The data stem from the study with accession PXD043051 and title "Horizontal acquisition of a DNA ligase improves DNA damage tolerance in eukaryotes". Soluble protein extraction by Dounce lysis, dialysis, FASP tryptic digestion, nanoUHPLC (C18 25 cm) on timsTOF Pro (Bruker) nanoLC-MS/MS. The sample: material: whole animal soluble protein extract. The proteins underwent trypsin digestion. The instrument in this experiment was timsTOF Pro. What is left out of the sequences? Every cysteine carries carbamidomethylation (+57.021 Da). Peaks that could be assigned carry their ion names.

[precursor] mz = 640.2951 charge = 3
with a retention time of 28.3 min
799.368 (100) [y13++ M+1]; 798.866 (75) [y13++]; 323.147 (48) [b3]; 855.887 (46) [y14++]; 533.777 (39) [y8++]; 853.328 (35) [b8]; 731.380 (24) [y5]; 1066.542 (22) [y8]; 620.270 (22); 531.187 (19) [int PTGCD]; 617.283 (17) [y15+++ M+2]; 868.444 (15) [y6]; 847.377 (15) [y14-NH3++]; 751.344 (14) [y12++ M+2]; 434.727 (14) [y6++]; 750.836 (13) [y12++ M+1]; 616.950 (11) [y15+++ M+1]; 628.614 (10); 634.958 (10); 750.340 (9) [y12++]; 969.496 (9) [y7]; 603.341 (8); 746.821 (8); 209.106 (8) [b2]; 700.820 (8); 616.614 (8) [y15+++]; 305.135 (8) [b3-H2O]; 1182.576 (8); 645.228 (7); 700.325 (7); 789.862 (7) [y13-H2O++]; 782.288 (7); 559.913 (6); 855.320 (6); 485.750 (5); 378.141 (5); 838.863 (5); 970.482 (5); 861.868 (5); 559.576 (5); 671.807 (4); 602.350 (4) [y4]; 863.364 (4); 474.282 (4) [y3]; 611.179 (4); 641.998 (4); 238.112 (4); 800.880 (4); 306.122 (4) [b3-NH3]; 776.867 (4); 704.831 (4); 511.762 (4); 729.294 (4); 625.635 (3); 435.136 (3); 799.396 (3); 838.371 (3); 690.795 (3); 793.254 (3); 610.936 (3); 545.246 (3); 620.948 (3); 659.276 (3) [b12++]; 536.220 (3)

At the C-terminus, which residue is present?
R, arginine.

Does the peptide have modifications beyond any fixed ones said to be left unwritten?
None to report.

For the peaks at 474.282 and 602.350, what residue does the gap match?
It works out to 128.068, which fits glutamine (Q) (residue mass 128.059).

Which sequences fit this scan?
AHNPTGCDPTHEQWIR
P(correct): 0.99